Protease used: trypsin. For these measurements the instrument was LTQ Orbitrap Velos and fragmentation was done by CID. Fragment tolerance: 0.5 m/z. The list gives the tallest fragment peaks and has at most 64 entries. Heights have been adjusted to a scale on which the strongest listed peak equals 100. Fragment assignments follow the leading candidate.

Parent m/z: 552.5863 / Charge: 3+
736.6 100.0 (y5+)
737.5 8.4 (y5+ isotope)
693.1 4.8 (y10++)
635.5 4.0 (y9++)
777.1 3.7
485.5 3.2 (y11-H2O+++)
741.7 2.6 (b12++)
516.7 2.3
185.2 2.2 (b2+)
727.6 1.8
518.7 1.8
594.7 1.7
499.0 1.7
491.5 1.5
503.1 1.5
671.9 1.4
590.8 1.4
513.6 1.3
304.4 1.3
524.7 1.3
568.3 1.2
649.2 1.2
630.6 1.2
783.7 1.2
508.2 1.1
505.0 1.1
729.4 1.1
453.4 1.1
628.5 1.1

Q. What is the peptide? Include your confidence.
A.
- AISDSWMEEFRER	high, 90%

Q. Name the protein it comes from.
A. Thiamine thiazole synthase (thi4, D4GSS5), residues 17 to 29.

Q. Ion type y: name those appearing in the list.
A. y5, y9 and y10.